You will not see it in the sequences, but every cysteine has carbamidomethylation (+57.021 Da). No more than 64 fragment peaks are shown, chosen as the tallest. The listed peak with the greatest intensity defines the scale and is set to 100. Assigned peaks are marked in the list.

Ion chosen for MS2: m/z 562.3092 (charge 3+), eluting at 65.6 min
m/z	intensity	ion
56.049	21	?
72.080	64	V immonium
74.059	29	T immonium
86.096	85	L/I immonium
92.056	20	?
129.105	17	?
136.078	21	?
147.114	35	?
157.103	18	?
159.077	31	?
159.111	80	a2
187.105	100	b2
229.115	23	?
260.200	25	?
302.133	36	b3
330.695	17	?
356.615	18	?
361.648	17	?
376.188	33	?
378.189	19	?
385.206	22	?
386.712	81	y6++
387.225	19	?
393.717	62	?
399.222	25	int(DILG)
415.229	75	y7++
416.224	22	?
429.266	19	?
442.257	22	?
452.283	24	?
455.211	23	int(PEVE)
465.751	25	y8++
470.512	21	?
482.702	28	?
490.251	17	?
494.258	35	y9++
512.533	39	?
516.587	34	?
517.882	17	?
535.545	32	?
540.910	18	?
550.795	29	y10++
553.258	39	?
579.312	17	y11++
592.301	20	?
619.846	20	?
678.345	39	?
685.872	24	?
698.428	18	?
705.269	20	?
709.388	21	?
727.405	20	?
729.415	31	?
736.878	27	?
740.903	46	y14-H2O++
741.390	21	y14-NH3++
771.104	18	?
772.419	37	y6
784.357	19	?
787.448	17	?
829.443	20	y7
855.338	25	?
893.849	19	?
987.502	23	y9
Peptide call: SVDILGLGTGPEVEKK(+43.01)
Estimated confidence: 60%
Close rivals: SVDILGLGTGPEVEK(+43.01)K (10%)
Precursor neutral mass: 1683.906 Da

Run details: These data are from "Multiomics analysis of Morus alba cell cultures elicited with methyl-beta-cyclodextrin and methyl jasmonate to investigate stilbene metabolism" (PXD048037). This sample is of Morus alba origin. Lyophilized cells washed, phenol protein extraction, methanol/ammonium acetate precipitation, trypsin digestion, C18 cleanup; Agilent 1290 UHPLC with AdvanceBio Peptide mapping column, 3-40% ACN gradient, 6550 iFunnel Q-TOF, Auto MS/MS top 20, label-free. Recorded for this sample: material: suspension culture cells; extract: total protein, phenol extraction, tryptic digest. The digesting enzyme was trypsin. Data were collected with CID fragmentation on 6550 iFunnel Q-TOF LC/MS.